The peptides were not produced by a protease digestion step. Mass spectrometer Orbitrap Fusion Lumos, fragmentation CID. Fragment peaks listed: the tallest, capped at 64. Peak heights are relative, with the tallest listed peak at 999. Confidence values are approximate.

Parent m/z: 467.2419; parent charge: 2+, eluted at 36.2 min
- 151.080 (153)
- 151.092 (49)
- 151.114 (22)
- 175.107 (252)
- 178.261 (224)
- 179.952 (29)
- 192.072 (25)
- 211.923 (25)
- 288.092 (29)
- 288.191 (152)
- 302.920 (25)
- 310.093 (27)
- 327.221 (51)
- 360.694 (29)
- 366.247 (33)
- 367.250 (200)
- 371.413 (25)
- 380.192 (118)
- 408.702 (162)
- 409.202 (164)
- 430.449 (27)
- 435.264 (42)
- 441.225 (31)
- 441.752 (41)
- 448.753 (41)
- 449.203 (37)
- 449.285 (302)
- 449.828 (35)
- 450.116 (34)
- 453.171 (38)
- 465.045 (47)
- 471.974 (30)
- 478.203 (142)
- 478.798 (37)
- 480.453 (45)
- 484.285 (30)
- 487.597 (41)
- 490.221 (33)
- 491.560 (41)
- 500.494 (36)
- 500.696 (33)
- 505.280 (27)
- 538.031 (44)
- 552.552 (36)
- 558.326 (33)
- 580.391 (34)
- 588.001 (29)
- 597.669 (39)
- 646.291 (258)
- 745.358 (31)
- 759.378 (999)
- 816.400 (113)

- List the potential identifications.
  - HQPDPAIGV (90%)

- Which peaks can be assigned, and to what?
  759.378 is b7; 646.291 is b6; 175.107 is y2; 409.202 is b8 2+ iso1; 408.702 is b8 2+; 288.191 is y3; 478.203 is b4; 380.192 is b7 2+; 816.400 is b8

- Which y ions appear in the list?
  y2 and y3.